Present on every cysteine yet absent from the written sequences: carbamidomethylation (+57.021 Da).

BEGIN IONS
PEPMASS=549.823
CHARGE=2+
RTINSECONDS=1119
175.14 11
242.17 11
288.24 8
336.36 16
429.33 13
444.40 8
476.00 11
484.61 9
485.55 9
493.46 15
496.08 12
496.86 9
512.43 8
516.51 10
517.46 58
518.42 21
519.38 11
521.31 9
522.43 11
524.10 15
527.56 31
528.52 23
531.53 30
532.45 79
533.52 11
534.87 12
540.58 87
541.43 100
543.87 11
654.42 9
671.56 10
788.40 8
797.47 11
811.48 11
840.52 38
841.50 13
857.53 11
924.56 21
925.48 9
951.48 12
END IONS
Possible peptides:
1) LQGEVQRLR (99%)
Modifications: none
Calculated monoisotopic mass: 1097.6305 Da
Bonds covered: 6 of 8
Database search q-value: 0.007
Precursor neutral mass: 1097.631 Da
Residues the ladder does not order: G3-E4, V5-Q6
Assignments: 175.14 [y1]; 242.17 [b2]; 288.24 [y2]; 336.36 [y5++]; 429.33 [y7++]; 444.40 [y3]; 493.46 [y8++]; 540.58 [p-H2O++]; 654.42 [y5-NH3]; 671.56 [y5]; 811.48 [b7]; 840.52 [y7-NH3]; 841.50 [y7-NH3 isotope]; 857.53 [y7]; 924.56 [b8]; 925.48 [b8 isotope]

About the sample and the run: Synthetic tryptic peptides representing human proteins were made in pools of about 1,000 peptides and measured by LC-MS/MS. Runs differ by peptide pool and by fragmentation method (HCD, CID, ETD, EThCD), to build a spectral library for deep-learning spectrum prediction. Conditions of this sample: run type: standard; material: synthetic tryptic peptide pool. Mass spectrometer Orbitrap Fusion ETD, fragmentation CID. Low-resolution MS/MS; allow 0.5 m/z on fragment masses. These are synthetic peptides, not a digest.